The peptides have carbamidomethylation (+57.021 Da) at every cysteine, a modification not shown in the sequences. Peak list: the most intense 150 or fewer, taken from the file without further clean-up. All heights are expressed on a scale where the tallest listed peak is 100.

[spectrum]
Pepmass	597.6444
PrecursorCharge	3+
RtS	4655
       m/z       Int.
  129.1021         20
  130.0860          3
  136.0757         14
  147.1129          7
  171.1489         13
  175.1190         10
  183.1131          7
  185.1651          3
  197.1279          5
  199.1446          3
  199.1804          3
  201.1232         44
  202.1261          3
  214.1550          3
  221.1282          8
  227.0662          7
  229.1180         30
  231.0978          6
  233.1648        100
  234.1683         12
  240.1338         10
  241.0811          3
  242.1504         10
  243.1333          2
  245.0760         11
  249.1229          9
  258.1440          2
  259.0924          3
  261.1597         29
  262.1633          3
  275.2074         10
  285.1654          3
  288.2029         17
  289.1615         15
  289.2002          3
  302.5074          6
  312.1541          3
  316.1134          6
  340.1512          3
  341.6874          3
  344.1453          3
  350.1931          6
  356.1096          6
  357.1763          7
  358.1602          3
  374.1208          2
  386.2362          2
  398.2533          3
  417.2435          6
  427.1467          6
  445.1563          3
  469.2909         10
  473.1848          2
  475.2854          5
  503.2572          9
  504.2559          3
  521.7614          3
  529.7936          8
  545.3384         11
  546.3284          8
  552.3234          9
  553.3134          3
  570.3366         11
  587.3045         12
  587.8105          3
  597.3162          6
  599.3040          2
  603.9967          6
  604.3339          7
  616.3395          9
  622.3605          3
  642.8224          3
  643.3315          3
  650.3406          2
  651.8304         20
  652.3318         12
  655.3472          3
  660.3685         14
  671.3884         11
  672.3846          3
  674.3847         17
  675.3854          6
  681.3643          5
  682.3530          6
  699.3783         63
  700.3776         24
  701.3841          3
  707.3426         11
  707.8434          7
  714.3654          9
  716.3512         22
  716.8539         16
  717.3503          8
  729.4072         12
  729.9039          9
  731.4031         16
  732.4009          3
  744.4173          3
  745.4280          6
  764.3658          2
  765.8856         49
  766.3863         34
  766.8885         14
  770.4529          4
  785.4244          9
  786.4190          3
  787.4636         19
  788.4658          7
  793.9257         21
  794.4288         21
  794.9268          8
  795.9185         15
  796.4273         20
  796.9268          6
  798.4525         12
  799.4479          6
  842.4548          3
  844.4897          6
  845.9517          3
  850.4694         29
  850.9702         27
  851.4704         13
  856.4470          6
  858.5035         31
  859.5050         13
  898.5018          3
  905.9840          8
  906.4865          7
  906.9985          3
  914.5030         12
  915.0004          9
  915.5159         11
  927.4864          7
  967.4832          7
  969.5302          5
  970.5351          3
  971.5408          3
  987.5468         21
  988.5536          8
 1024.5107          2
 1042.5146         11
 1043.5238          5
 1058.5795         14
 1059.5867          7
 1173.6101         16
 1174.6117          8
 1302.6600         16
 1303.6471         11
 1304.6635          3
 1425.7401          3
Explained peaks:
175.12	y1 +R
288.20	y2 +L
417.24	y3 +E
545.34	y4 +K
674.38	y5 +E
787.46	y6 +L
858.50	y7 +A
987.55	y8 +E
1058.58	y9 +A
529.79	y9²⁺
1173.61	y10 +D
587.30	y10²⁺
1302.66	y11 +E
651.83	y11²⁺
716.35	y12²⁺ +E
765.89	y13²⁺ +V
261.16	b2 +FI
969.53	y8-H2O
642.82	y11-H2O²⁺
707.34	y12-H2O²⁺
233.16	a2
316.11	EDA internal
340.15	VEE-H2O internal
356.11	EED-H2O internal
358.16	VEE internal
374.12	EED internal
445.16	EEDA internal
473.18	VEED internal
234.17	a2 iso1
262.16	b2 iso1
587.81	y10²⁺ iso1
652.33	y11²⁺ iso1
675.39	y5 iso1
707.84	y12-H2O²⁺ iso1
716.85	y12²⁺ iso1
717.35	y12²⁺ iso2
766.39	y13²⁺ iso1
766.89	y13²⁺ iso2
788.47	y6 iso1
859.51	y7 iso1
970.54	y8-H2O iso1
971.54	y8-H2O iso2
988.55	y8 iso1
1059.59	y9 iso1
1174.61	y10 iso1
Shortlist:
  FIVEEDAEALEKELR (0.99)
Modified residues: none; Formula: C79H127N19O28; Precursor error: +0.9 ppm; Intensity explained: 41%; Cleavages seen: 13 of 14; Measured neutral mass: 1789.911 Da

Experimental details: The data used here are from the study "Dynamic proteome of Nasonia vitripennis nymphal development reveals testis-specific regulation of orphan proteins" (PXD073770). This one is from Nasonia vitripennis. The protease here was trypsin. Mass spectrometer used: Q Exactive HF.